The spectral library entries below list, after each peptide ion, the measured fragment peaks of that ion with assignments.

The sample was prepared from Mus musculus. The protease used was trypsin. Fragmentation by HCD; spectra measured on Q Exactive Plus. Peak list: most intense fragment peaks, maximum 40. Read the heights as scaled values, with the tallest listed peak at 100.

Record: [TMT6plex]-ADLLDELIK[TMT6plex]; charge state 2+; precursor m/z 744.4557
102.055	8	immonium E
110.071	24	?
120.080	24	?
133.085	9	?
136.075	20	?
159.091	14	?
176.159	7	?
188.070	13	?
188.159	9	?
198.075	9	?
201.122	8	?
229.117	7	?
230.169	100	whole tag
248.179	21	?
273.211	14	a1
301.206	14	b1
345.195	6	?
376.274	68	y1
416.232	64	b2
489.357	18	y2
529.316	18	b3
602.439	8	y3
603.445	10	?
632.324	7	?
642.399	11	b4
731.483	12	y4
732.486	14	?
757.426	24	b5
758.427	30	?
846.508	7	y5
847.510	9	?
886.466	15	b6
887.469	22	?
960.592	7	?
1000.553	16	?
1073.677	10	?
1113.634	7	?
1188.703	6	?
1330.778	9	?
1331.781	14	?
Reliability: 99%

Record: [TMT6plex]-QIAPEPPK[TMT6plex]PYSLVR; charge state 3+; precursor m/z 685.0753
110.071	21	?
120.081	17	?
136.075	25	immonium Y
173.149	7	?
175.118	46	y1
176.159	7	?
188.159	8	?
199.107	7	int. PE-CO
227.102	11	int. PE
230.169	100	whole tag
248.180	15	?
329.156	8	?
330.233	20	a1
358.228	68	b1
376.274	13	?
377.237	8	?
386.258	7	?
433.296	10	?
443.317	12	a2
471.311	47	b2
542.349	51	b3
552.370	7	int. PPK[TMT6plex]
584.395	7	?
594.867	10	y8++
643.393	71	y9++
650.346	10	?
660.405	11	b8++
727.391	10	?
734.417	18	y6
740.448	9	a5
756.439	11	y11++
768.442	34	b5
791.960	6	y12++
813.410	9	?
949.048	11	?
1129.656	6	?
1130.660	8	?
1188.725	8	y8
1285.780	12	y9
1512.878	6	?
Reliability: 99%

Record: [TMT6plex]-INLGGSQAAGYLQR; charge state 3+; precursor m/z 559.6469
101.071	23	immonium Q
120.081	16	?
133.043	14	?
136.076	47	immonium Y
145.061	12	int. GS
175.119	58	y1
184.072	15	?
198.087	16	int. SQ-H2O
216.098	15	int. SQ
230.170	52	whole tag
246.156	16	?
285.694	17	?
286.151	19	y2-NH3
303.177	17	y2
314.205	40	?
315.259	12	a1
342.716	12	?
343.254	25	b1
376.276	28	?
377.226	13	?
385.740	18	?
415.250	34	?
416.261	25	y3
457.297	100	b2
485.779	12	?
542.385	14	a3
570.381	36	b3
579.325	11	y4
617.382	19	?
625.387	17	?
627.403	42	b4
636.346	73	y5
684.424	65	b5
694.409	12	?
707.383	66	y6
743.460	11	a6
753.444	21	b6-H2O
771.456	20	b6
778.419	42	y7
785.417	15	?
Reliability: 99%